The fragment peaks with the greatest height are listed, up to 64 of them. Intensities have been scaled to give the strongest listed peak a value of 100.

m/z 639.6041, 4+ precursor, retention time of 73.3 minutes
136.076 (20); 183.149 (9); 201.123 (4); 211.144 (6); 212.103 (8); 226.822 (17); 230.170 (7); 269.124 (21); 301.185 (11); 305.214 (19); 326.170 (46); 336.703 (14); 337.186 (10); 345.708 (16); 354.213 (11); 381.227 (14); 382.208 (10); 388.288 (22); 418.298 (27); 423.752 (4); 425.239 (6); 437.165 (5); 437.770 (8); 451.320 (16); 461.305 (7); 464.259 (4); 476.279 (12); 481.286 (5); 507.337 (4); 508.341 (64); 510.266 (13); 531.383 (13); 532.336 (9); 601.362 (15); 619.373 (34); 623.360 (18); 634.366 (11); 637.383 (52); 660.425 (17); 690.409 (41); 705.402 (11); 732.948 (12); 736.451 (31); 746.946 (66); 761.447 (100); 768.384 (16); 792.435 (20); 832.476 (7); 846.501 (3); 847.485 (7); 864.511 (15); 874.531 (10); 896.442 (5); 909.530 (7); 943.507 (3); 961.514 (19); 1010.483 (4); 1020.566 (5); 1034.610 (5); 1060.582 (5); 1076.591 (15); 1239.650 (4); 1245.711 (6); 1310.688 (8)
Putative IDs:
- (tmtpro)-LNSAAISDYAPNGLQVEGK(tmtpro) [99%]
Elemental formula: C100[13C]14H185N25[15N]4O36
Explained intensity: 56%
Peak assignments:
ion	m/z
Y immonium	136.076
int. IS	201.123
int. PN	212.103
int. PNG	269.124
cleaved tag	305.214
int. PNGL	382.208
b1	418.298
y5-H2O++	423.752
int. SDYA	437.165
y1	451.320
y2	508.341
int. PNGLQ	510.266
b2	532.336
b3-H2O	601.362
b3	619.373
y9++	623.360
y3	637.383
b4	690.409
y4	736.451
b5	761.447
y5-H2O	846.501
y5-NH3	847.485
y5	864.511
b6	874.531
y7	1034.610
b8	1076.591
b9	1239.650
y9	1245.711
b10	1310.688
Another precursor seems to contribute: (tmtpro)-GNYEQNLSAGIAAFR (3+), giving y4 464.259, b2 476.279, y6 634.366, y7 705.402, b4 768.384, y8 792.435, b5 896.442, b6 1010.483

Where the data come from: The peptides come from proteins digested with trypsin. Instrument of acquisition: Orbitrap Fusion Lumos.